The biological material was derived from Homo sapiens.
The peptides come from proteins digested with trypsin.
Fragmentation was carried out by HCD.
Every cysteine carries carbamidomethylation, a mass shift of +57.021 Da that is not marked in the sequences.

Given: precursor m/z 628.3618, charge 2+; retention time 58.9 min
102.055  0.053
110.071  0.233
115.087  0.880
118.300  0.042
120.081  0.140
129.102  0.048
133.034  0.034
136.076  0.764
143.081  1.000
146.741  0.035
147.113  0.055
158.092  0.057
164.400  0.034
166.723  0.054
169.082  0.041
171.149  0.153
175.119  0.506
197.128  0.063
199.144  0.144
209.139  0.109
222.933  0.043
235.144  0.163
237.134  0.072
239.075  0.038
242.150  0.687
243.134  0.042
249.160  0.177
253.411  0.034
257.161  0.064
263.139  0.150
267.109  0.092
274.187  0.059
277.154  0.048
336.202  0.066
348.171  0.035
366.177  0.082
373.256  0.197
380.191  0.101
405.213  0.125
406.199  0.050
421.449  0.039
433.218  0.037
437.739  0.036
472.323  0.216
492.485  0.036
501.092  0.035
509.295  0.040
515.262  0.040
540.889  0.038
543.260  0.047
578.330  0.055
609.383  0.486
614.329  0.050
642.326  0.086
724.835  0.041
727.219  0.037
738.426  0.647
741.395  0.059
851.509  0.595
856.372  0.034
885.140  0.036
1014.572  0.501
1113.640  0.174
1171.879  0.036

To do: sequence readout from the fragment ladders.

Precursor record: m/z 628.3618 | charge 2+ | neutral mass 1254.709 Da.

From a start of water plus a proton (19.018), the y ions read from the C-terminal end:
y1 175.119: +156.101 = R
y2 274.187: +99.068 = V
y3 373.256: +99.069 = V
y4 472.323: +99.067 = V
y5 609.383: +137.060 = H
y6 738.426: +129.043 = E
y7 851.509: +113.083 = L/I
y8 1014.572: +163.063 = Y
y9 1113.640: +99.068 = V
MH+ exceeds the last y ion by 142.08, corresponding to maybe A + A

Take a proton (1.007) as the start and read the b series from the N-terminus:
b? 143.081: +142.074 = maybe A + A
b? 242.150: +99.069 = V
b? 405.213: +163.063 = Y

Together the steps give <gap 142.074>VYLEHVVVR, with each open stretch written as its mass. L = Leu or Ile.

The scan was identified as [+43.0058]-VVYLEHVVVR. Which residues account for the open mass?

142.074: [+43.0058]-V, 142.074 by calculation
Peptide mass: 1254.708 Da (calculated).

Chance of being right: 0.99
Marked peaks:
| m/z | ion |
|---|---|
| 175.119 | y1 +R |
| 274.187 | y2 +V |
| 373.256 | y3 +V |
| 472.323 | y4 +V |
| 609.383 | y5 +H |
| 738.426 | y6 +E |
| 851.509 | y7 +L |
| 1014.572 | y8 +Y |
| 1113.640 | y9 +V |
| 143.081 | b1 +[+43.0058]-V |
| 242.150 | b2 +V |
| 405.213 | b3 +Y |
| 158.092 | y1-NH3 |
| 257.161 | y2-NH3 |
| 115.087 | a1 |
| 171.149 | VV-CO internal |
| 199.144 | VV internal |
| 209.139 | HV-CO internal |
| 235.144 | VY-CO internal |
| 237.134 | HV internal |
| 243.134 | LE internal |
| 249.160 | YL-CO internal |
| 263.139 | VY internal |
| 267.109 | EH internal |
| 277.154 | YL internal |
| 336.202 | HVV internal |
| 366.177 | EHV internal |
| 380.191 | LEH internal |
| 406.199 | YLE internal |
| 102.055 | immonium E |
| 110.071 | immonium H |
| 136.076 | immonium Y |